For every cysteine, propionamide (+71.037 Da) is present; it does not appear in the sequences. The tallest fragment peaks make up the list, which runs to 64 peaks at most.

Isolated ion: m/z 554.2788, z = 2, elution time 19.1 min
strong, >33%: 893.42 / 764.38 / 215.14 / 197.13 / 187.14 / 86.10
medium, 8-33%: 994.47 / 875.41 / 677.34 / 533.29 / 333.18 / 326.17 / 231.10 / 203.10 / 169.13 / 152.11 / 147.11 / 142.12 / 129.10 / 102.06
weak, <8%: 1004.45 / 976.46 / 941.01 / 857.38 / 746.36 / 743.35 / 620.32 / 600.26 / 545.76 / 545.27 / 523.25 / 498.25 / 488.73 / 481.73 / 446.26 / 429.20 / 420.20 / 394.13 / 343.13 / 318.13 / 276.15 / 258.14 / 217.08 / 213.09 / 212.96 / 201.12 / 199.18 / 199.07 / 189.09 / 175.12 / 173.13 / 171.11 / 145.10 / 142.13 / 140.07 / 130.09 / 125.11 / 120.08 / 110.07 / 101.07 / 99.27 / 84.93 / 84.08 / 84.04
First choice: LTESGSSLGEK
Match confidence: almost certain, 99%
Other possibilities: n/a
Chemical formula: C45H78N12O20 | Backbone bonds with an ion: 10 of 10 | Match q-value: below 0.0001 | Species: Bos taurus | Order not shown by the fragments: none
Assignments: 86.10 = immonium L/I, 187.14 = a2, 893.42 = y9, 764.38 = y8, 215.14 = b2, 197.13 = b2-H2O, 677.34 = y7, 333.18 = y3, 994.47 = y10, 875.41 = y9-H2O, 231.10 = internal TE, 203.10 = internal TE-CO, 147.11 = y1, 533.29 = y5, 326.17 = b3-H2O, 102.06 = immonium E, 129.10 = y1-H2O, 446.26 = y4, 620.32 = y6, 488.73 = y10-H2O²⁺, 545.27 = parent-H2O²⁺, 213.09 = internal TE-H2O, 84.04 = immonium E-H2O, 84.08 = immonium K-NH3, 130.09 = y1-NH3, 199.07 = internal ES-H2O, 258.14 = y2-H2O, 318.13 = internal TES, 976.46 = y10-H2O, 171.11 = internal LG, 545.76 = parent-NH3²⁺, 746.36 = y8-H2O, 276.15 = y2, 217.08 = internal ES, 173.13 = internal SL-CO, 189.09 = internal ES-CO, 201.12 = internal SL

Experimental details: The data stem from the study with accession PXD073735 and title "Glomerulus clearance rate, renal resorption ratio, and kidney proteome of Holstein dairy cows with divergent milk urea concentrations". Sample: Bos taurus. Conditions of this sample: strain: German Holstein; material: kidney cortex and medulla; medium: total mixed ration, 15% crude protein. Digestion protease: trypsin. Instrument: Q Exactive HF.